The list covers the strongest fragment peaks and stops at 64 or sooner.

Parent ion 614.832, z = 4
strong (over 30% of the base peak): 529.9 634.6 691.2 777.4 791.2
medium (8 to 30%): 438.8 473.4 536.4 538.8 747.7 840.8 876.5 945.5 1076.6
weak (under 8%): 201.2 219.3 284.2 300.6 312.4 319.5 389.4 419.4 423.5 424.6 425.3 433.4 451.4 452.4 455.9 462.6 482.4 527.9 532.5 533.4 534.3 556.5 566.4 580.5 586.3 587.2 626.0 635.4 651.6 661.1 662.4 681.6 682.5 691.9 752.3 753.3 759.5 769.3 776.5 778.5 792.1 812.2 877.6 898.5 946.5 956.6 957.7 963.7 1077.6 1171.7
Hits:
* [+304.2054]-NNEDVSIIPPLFTVSVDHR [99%]
Formula: C102[13C]7H174N29[15N]O34
Theoretical neutral mass: 2455.3014 Da
Intensity explained: 69%
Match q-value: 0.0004
Observed mass: 2455.299 Da
Order taken from the database: P9-D17, H18-R19
Fragment annotation: 312.4: y2 | 419.4: b1 | 438.8: b5++ | 533.4: b2 | 534.3: b2 isotope | 538.8: b7++ | 634.6: y11++ | 662.4: b3 | 691.2: y12++ | 747.7: y13++ | 777.4: b4 | 778.5: b4 isotope | 791.2: y14++ | 840.8: y15++ | 876.5: b5 | 877.6: b5 isotope | 945.5: b6-H2O | 963.7: b6 | 1076.6: b7 | 1077.6: b7 isotope | 1171.7: b8-H2O

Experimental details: The sample under study is from Rattus rattus. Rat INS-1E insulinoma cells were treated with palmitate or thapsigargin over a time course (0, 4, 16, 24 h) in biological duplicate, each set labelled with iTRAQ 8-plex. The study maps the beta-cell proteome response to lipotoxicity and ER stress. Sample conditions: material: INS-1E insulinoma cells; strain: INS-1E. Protease used: trypsin. Spectra were acquired by CID fragmentation; the instrument was LTQ Orbitrap Velos. Fragments were measured at unit resolution, so match them within 0.5 m/z.